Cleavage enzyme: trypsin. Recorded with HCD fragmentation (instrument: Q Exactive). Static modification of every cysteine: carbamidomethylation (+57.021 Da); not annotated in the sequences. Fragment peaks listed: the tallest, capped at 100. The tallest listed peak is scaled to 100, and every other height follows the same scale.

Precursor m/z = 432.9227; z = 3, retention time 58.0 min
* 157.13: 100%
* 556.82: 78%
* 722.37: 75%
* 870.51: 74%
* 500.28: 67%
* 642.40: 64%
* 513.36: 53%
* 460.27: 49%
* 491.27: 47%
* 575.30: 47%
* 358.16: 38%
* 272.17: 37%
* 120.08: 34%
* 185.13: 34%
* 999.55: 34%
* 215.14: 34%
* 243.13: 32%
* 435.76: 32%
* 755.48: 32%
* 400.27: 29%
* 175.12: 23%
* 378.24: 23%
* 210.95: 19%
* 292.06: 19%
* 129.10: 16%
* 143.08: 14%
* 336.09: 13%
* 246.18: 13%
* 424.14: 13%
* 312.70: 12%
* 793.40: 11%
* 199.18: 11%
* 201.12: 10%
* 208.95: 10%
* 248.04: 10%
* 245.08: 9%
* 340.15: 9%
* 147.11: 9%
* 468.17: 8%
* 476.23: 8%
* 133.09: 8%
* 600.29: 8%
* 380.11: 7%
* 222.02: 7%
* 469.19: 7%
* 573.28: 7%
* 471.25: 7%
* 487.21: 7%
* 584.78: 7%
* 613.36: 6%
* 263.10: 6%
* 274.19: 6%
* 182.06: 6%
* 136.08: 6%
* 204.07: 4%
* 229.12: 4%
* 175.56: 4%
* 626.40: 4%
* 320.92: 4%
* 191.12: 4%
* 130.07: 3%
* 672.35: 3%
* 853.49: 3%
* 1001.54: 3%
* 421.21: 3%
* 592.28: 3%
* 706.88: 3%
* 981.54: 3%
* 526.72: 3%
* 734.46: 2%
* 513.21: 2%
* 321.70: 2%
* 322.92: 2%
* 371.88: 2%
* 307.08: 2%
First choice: ALIEDLELKPR
ID confidence: 0.99
Other candidates: none
Chemical formula: C58H101N15O18
Calculated mass: 1295.7449 Da
Precursor mass error: +1.1 ppm
Explained intensity: 64%
Bond coverage: 10 of 10
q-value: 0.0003
Identified fragments: 157.13 a2; 175.12 y1; 185.13 b2; 201.12 int. DL-CO; 215.14 int. IE-CO; 229.12 int. DL; 243.13 int. IE; 245.08 int. ED; 272.17 y2; 312.70 y5-H2O 2+; 321.70 y5 2+; 340.15 int. IED-H2O; 358.16 int. IED; 378.24 y6 2+; 400.27 y3; 435.76 y7 2+; 471.25 int. LIED; 487.21 int. EDLE; 491.27 y8-H2O 2+; 500.28 y8 2+; 513.36 y4; 556.82 y9 2+; 613.36 y10 2+; 642.40 y5; 755.48 y6; 870.51 y7; 981.54 y8-H2O; 999.55 y8